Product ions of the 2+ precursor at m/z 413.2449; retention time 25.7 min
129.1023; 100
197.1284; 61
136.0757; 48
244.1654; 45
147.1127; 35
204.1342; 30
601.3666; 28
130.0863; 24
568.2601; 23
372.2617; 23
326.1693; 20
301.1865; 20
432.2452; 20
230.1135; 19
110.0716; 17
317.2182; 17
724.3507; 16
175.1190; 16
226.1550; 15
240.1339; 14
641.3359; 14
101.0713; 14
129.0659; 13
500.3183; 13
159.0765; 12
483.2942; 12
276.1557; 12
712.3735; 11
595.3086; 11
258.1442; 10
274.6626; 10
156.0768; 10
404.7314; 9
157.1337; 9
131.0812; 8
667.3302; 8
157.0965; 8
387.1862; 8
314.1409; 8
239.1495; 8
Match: [-17.0265]-QITQKPK
Match probability: 99%
Also possible: none
PTMs: cyclisation to pyroglutamate on the N-terminus
Elemental formula: C37H64N10O11
Theoretical neutral mass: 824.4756 Da
Precursor error: -0.4 ppm
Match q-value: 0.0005
Source protein: GPI inositol-deacylase (Pgap1, Q3UUQ7)
Residues the ladder does not order: Q1-I2
Matched peaks:
129.10 → y1-H2O
197.13 → a2
244.17 → y2
147.11 → y1
601.37 → y5
130.09 → y1-NH3
372.26 → y3
326.17 → b3
301.19 → y5^2+
226.16 → y2-H2O
101.07 → imm. Q
500.32 → y4
483.29 → y4-NH3
404.73 → prec-NH3^2+
Likely co-fragmented peptide: TGVYEEK (2+), giving b2 159.08, b3 258.14, y2 276.16, y4 568.26, y5 667.33, y6 724.35

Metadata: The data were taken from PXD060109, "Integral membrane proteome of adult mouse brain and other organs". The sample material stems from Mus musculus. The sample: genotype: wild type; material: kidney; extract: integral membrane fraction (carbonate-extracted); time: adult. Digested with trypsin.